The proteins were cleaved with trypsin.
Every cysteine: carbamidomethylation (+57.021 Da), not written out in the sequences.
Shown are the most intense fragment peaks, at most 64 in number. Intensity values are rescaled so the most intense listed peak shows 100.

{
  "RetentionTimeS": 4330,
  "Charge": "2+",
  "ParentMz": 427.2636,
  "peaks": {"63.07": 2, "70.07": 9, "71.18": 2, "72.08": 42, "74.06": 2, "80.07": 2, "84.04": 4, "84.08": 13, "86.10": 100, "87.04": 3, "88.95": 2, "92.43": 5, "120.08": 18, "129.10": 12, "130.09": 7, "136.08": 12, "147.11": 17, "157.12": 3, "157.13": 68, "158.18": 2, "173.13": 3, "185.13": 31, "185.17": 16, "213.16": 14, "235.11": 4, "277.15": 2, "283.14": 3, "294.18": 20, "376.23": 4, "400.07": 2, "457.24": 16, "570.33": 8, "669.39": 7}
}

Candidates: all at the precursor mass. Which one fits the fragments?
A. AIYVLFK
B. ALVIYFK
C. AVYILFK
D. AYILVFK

B.

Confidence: probable
Alternatives: AIVLYFK: unlikely
Identified fragments for the leading candidate:
ion	m/z
immonium V	72.08
immonium K-NH3	84.08
immonium L/I	86.10
immonium F	120.08
y1-H2O	129.10
y1-NH3	130.09
immonium Y	136.08
y1	147.11
a2	157.13
b2	185.13
int(LV-CO)	185.17
int(LV)	213.16
y2-NH3	277.15
y2	294.18
y3	457.24
y4	570.33
y5	669.39